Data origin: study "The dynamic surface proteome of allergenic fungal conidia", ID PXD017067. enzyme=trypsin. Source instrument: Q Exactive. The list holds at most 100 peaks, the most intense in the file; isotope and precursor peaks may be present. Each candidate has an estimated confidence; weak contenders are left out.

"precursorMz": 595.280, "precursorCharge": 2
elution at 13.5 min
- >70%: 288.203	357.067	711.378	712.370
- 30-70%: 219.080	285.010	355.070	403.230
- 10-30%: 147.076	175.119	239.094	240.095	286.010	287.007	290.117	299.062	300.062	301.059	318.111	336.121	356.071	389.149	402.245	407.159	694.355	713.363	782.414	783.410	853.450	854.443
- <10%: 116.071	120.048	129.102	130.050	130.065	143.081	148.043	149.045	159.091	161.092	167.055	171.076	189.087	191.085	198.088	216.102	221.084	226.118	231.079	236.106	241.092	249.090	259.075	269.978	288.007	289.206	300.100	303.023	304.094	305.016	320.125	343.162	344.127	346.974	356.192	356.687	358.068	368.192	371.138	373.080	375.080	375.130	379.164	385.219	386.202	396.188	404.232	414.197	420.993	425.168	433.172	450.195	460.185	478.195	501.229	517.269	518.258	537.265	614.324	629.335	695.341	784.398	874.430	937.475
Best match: STM(ox)AAPPDN(deam)LR (prob. 95%)
Monoisotopic mass: 1188.5445 Da
Share of listed intensity explained: 38%
Bonds covered: 8 of 10
Source protein: chitinase (AFUA_3G07160, A4D9F7)
Position in protein: 287-297
Neutral mass: 1188.545 Da
Order not fixed by the main ion series: S1-T2
Annotation:
* 175.119 = y1
* 288.203 = y2
* 403.230 = y3
* 518.258 = y4
* 712.370 = y6
* 356.687 = y6++
* 783.410 = y7
* 189.087 = b2
* 336.121 = b3
* 407.159 = b4
* 478.195 = b5
* 385.219 = y3-H2O
* 386.202 = y3-NH3
* 501.229 = y4-NH3
* 694.355 = y6-H2O
* 695.341 = y6-NH3
* 937.475 = y9-CH4SO
* 171.076 = b2-H2O
* 318.111 = b3-H2O
* 343.162 = b4-CH4SO
* 389.149 = b4-H2O
* 414.197 = b5-CH4SO
* 460.185 = b5-H2O
* 161.092 = a2
* 379.164 = a4
* 290.117 = internal M(ox)AA
* 425.168 = internal PPDN(deam)
* 289.206 = y2 isotope
* 404.232 = y3 isotope